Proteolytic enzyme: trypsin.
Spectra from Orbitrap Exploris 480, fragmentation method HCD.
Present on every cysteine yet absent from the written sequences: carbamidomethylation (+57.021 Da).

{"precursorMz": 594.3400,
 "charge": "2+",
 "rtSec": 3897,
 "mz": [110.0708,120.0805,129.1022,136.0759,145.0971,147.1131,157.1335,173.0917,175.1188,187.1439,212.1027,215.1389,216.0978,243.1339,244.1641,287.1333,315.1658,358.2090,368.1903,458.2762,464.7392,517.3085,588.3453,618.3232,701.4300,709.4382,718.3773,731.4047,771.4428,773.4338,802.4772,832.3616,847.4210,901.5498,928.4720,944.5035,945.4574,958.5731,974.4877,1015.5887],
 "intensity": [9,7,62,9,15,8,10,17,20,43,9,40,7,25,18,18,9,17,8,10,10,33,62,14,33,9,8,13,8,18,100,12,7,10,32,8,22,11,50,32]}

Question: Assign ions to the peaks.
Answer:
- y1 +R, 175.1188
- y5, 517.3085
- y6 +A, 588.3453
- y7 +I, 701.4300
- y8 +T, 802.4772
- y9 +V, 901.5498
- y10 +G, 958.5731
- y11 +G, 1015.5887
- b2 +AT, 173.0917
- b4 +GG, 287.1333
- b3-H2O, 212.1027
- b5-H2O, 368.1903
- a2, 145.0971
- TI-CO internal, 187.1439
- TI internal, 215.1389
- TGG internal, 216.0978
- TGGV internal, 315.1658

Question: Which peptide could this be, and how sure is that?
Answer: ATGGVTIAGTAIR (99%)

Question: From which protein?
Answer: Filamentous hemagglutinin adherence factor (RL4382, Q1MB16, Rhizobium johnstonii), residues 1379 to 1391 (shared; other genes: 15).

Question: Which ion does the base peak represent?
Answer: It is y8 at m/z 802.4772: the last 8 residues (TIAGTAIR), charge 1+.

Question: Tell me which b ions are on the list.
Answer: b2 and b4.